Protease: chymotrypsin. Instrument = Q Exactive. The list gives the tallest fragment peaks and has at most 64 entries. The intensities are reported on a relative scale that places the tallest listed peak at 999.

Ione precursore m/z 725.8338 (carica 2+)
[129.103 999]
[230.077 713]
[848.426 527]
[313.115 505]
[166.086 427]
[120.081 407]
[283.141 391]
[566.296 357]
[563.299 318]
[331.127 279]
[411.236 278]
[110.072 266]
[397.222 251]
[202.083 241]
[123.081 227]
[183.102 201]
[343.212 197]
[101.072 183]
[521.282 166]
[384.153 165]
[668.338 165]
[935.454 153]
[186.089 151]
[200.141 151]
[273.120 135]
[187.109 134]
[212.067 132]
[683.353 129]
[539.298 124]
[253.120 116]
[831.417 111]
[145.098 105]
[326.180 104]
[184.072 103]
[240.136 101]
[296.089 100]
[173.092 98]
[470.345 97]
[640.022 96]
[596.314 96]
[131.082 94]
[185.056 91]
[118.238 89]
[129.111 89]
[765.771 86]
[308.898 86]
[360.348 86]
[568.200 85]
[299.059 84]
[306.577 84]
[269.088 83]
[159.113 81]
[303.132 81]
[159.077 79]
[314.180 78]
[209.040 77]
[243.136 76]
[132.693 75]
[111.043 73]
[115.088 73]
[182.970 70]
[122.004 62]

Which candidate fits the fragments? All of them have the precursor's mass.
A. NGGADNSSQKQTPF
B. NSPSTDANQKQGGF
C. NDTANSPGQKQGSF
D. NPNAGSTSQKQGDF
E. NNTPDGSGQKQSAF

Option C. Matches among the b and y ions: 1 for A, 2 for B, 7 for C, 1 for D and 1 for E.

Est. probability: 99%
Peaks accounted for: 101.072 = imm(Q), 120.081 = imm(F), 166.086 = y1, 202.083 = a2, 212.067 = b2-H2O, 230.077 = b2, 253.120 = y2, 273.120 = internal ANS, 283.141 = internal PGQ, 303.132 = a3, 313.115 = b3-H2O, 314.180 = internal GQK, 331.127 = b3, 384.153 = b4-H2O, 411.236 = internal PGQK, 539.298 = internal PGQKQ, 566.296 = y5, 596.314 = internal PGQKQG, 848.426 = y8, 935.454 = y9